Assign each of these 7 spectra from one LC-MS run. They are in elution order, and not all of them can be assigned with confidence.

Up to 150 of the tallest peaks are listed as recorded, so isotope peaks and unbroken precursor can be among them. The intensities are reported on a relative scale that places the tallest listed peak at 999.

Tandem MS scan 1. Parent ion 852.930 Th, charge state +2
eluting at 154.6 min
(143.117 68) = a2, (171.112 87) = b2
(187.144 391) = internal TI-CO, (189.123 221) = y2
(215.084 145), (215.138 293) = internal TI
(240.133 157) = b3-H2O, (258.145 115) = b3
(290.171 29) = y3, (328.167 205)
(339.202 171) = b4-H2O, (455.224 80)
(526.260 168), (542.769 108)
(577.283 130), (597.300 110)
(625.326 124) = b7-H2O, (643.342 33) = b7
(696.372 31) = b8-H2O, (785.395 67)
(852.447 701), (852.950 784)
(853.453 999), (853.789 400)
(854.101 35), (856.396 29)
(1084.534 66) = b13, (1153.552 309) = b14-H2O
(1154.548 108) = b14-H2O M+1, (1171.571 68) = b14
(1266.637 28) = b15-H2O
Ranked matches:
- AVSVNTAAAGGNASLMTIG (confidence 90%)
Protein's organism: Pseudomonas putida; Observed mass: 1703.845 Da; Stretches of unproven order: A1-V2, V4-A7, A8-A13, L15-M16, I18-G19

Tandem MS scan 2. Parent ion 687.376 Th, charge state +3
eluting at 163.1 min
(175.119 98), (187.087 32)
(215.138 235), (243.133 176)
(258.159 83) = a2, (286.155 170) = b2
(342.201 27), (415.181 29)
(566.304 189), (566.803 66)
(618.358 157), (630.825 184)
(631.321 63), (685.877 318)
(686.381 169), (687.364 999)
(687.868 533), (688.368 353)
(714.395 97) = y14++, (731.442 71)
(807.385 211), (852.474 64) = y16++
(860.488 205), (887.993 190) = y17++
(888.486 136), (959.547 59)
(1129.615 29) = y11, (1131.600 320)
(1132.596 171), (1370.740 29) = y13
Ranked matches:
- VWAYLGQLTSQGGPVKEVK (confidence 90%)
Protein's organism: Pseudomonas putida; Observed mass: 2059.106 Da; Stretches of unproven order: V1-W2, Y4-L5, Q7-L8, T9-K19

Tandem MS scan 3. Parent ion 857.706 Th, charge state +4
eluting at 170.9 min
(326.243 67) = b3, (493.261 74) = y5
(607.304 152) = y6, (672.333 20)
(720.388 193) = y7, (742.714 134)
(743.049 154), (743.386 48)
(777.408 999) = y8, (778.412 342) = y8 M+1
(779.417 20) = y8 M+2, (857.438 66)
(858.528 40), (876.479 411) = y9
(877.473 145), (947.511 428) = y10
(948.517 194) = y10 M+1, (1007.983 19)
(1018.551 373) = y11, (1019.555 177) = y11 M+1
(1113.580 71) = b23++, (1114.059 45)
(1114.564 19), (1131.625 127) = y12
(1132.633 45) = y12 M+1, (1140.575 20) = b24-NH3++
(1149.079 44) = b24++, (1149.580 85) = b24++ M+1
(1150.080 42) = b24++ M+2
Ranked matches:
- LVLTSANGQDIKLDNGSGVTGQGALAAVGLNSGTTK (confidence 90%)
Protein's organism: Pseudomonas putida; Observed mass: 3426.795 Da; Stretches of unproven order: L1-L3, T4-G23, S32-K36

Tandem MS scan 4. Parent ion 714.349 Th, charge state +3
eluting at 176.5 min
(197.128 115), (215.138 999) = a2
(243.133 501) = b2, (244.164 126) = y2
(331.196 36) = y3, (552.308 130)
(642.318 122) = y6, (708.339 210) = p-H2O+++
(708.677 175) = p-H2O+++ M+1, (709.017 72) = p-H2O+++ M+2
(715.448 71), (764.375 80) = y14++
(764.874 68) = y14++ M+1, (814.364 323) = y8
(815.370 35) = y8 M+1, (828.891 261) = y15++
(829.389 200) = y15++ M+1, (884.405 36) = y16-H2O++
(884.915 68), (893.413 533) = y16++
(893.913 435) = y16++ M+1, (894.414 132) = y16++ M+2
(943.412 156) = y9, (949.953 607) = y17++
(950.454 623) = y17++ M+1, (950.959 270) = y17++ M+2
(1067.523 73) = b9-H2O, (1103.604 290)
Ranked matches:
- ELLEELRDSLEGDSSHSPK (confidence 99%)
Protein's organism: Pseudomonas putida; Observed mass: 2140.025 Da; Stretches of unproven order: E1-L2, L6-L10, G12-D13, S14-H16, P18-K19

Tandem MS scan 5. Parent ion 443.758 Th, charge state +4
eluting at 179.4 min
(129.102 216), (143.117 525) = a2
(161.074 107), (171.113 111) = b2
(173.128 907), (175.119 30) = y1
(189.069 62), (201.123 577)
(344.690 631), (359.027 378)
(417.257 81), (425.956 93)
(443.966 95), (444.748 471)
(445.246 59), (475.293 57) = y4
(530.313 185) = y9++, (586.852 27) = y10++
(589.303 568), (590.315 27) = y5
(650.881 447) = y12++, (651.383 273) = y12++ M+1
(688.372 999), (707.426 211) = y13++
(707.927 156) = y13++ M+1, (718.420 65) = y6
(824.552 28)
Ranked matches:
- GLGMLGAIELVKDKATR (confidence 99%)
Observed mass: 1771.003 Da; Stretches of unproven order: G1-L2, G3-M4, G6-A7, E9-V11, K14-T16

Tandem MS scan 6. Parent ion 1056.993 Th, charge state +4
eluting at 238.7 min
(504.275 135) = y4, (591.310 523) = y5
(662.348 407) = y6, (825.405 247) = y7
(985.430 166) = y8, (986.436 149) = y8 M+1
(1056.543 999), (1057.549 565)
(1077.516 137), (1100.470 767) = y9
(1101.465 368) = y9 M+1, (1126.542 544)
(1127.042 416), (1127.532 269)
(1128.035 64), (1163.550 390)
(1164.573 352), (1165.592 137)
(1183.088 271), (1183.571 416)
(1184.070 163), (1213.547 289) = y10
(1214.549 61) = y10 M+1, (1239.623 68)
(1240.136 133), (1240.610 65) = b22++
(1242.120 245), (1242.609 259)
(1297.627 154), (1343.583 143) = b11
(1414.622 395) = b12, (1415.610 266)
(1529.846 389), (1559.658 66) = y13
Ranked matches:
- NGC(cam)ILHYQQNDAVLKDGDLVLIDAGC(cam)EIDC(cam)YASDITR (confidence 90%)
Protein's organism: Pseudomonas putida; Observed mass: 4223.943 Da; Stretches of unproven order: N1-D11, V13-I22, D23-A24, G25-E27, D34-R37

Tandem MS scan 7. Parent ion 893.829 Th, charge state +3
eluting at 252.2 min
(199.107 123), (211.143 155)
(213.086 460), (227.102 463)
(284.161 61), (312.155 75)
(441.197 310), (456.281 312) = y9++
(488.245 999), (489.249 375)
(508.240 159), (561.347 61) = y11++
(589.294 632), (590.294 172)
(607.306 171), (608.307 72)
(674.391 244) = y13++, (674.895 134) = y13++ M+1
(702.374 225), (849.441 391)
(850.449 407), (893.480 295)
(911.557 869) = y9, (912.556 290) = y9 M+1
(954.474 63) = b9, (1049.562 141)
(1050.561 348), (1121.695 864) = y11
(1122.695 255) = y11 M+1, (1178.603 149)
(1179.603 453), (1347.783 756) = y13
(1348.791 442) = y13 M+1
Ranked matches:
- AASLPAEQWPAPLPEPLPIEAAGLLK (confidence 30%)
- AASLPAEQWPAPLPEPLPIEAAGILK (confidence 30%)
Observed mass: 2678.465 Da

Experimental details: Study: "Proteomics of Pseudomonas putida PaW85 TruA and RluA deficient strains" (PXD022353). Source species: Pseudomonas putida KT2440. The study asks how loss of the tRNA pseudouridine synthases TruA or RluA changes the proteome of Pseudomonas putida, in relation to an elevated mutation frequency. Wild-type, truA deletion and rluA deletion strains were grown in three independent cultures each to mid-log phase and compared by label-free whole-cell proteomics. Sample details: strain: PaW85 (KT2440 isogenic); material: whole cells; genotype: wild type; medium: M9 glucose + casamino acids; time: mid-log phase. The digesting enzyme was trypsin. The peptides were measured on LTQ Orbitrap XL.